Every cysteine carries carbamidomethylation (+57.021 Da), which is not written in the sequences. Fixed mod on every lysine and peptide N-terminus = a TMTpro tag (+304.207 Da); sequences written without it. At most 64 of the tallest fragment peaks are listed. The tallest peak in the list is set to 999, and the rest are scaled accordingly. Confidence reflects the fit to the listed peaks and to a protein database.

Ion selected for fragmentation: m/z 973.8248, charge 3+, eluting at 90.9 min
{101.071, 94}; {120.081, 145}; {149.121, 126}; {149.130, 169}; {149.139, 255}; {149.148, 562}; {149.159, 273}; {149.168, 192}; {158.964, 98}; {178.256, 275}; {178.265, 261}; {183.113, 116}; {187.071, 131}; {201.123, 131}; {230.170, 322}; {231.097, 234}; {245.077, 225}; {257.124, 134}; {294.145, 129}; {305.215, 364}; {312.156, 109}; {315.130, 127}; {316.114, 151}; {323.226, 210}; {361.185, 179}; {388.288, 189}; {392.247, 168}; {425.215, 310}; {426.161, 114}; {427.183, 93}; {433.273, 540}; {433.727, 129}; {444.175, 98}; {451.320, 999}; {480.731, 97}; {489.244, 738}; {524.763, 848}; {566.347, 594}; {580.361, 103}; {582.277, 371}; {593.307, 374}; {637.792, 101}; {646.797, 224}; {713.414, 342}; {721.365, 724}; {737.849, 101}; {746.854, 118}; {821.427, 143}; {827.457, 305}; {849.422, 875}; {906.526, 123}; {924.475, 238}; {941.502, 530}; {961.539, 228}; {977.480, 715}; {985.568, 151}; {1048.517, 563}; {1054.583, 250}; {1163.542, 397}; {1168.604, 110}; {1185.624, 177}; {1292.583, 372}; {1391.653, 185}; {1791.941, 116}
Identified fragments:
y1: 451.320
y2: 566.347
y3: 713.414
y4: 827.457
y5: 941.502
y6: 1054.583
y7: 1185.624
b1: 433.273
b2: 593.307
b3: 721.365
b4: 849.422
b5: 977.480
b6: 1048.517
b7: 1163.542
b8: 1292.583
b9: 1391.653
y5-NH3: 924.475
y7-NH3: 1168.604
a4: 821.427
VT-H2O internal: 183.113
AD internal: 187.071
VT internal: 201.123
TE internal: 231.097
DE internal: 245.077
QQ internal: 257.124
QAD internal: 315.130
ADE internal: 316.114
QADE internal: 444.175
LNNF internal: 489.244
Imm-Q: 101.071
Imm-F: 120.081
cleaved tag: 305.215
Matches:
* QCQQQADEVTEIMLNNFDK: secure, 99%
PTMs: only the fixed ones
Molecular formula: C111[13C]14H201N29[15N]4O42S2
Calculated mass: 2918.4399 Da
Mass error: +4.3 ppm
Share of listed intensity explained: 62%
Bond coverage: 16 of 18
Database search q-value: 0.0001
Source protein: Vesicle-associated membrane protein 5 (Vamp5, Q9Z2P8)
Species: Mus musculus
Observed mass: 2918.453 Da

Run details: Species sampled: Mus musculus. Experimental condition: material: heart. Proteins were subjected to digestion with trypsin. Which instrument and fragmentation? Orbitrap Fusion Lumos and HCD.